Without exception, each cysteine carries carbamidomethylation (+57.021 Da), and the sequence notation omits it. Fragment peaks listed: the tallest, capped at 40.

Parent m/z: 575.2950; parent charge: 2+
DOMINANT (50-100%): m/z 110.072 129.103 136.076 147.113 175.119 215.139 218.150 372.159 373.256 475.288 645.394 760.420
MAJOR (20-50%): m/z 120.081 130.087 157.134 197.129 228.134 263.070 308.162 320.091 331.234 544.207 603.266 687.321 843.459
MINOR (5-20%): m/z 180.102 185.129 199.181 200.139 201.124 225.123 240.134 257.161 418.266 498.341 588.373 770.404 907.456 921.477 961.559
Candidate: ELM[+15.9949]DGLGSIAK (99%)
PTMs: oxidation on M3
Elemental formula: C48H84N12O18S
Theoretical neutral mass: 1148.5747 Da
Precursor mass error: +0.6 ppm
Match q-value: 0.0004
Measured neutral mass: 1148.575 Da
Peaks accounted for: 215.139 a2, 218.150 y2, 475.288 y5, 147.113 y1, 129.103 y1-18, 372.159 b3-18, 760.420 y8, 645.394 y7, 843.459 y9-64, 130.087 y1-17, 157.134 internal IA-28, 263.070 internal M[+15.9949]D, 544.207 b5-18, 320.091 internal M[+15.9949]DG, 331.234 y3, 228.134 internal GLG, 200.139 y2-18, 907.456 y9, 588.373 y6, 418.266 y4, 201.124 y2-17, 185.129 internal IA, 225.123 b2-18

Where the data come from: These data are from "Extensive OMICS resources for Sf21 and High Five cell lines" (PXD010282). Organisms in this study: Spodoptera frugiperda and Trichoplusia ni. Recorded for this sample: strain: Sf21; material: cells; extract: tryptic peptides, high pH reversed-phase prefractionated; method: MaxQuant Andromeda peak list, HCD FTMS. The digesting enzyme was trypsin. Fragment peaks have been charge-reduced to 1+ wherever their charge could be determined.